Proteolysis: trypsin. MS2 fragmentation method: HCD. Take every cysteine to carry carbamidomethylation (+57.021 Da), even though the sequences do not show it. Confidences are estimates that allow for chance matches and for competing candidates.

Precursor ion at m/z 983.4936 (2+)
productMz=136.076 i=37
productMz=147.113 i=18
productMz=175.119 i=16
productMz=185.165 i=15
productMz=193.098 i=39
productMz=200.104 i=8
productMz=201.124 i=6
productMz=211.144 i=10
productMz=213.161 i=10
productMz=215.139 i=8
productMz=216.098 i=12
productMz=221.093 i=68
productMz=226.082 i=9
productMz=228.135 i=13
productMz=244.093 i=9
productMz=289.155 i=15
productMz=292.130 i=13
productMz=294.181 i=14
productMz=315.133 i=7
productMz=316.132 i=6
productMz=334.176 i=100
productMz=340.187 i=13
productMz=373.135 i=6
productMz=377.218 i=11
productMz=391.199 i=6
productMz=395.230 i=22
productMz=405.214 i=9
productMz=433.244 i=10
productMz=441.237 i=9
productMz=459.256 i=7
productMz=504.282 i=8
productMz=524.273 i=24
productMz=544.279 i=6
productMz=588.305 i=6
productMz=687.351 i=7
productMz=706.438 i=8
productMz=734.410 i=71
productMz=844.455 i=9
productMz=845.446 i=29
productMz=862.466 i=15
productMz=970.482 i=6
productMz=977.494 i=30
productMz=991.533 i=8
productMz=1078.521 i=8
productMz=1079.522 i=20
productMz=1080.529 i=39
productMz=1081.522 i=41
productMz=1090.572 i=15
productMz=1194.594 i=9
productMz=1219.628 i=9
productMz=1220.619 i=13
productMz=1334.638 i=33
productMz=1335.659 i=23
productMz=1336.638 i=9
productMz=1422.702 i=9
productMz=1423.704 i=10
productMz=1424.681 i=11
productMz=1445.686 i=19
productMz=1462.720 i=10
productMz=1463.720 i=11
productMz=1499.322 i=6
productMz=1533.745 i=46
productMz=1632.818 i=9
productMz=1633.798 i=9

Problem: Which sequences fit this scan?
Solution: GYLVAQDELDQPLETFK
P(correct): 99%
Other candidates: n/a

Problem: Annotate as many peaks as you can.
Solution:
147.113	y1
294.181	y2
395.230	y3
524.273	y4
734.410	y6
862.466	y7
977.494	y8
1090.572	y9
1219.628	y10
1334.638	y11
1462.720	y12
1533.745	y13
1632.818	y14
221.093	b2
334.176	b3
433.244	b4
504.282	b5
377.218	y3-H2O
844.455	y7-H2O
845.446	y7-NH3
1445.686	y12-NH3
193.098	a2
185.165	internal LV-CO
200.104	internal AQ
211.144	internal PL
213.161	internal LV
216.098	internal QD-CO
244.093	internal QD
315.133	internal AQD
340.187	internal PLE
373.135	internal QDE
441.237	internal PLET
588.305	internal PLETF
136.076	Imm-Y
1463.720	y12 isotope

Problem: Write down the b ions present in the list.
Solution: b2, b3, b4 and b5.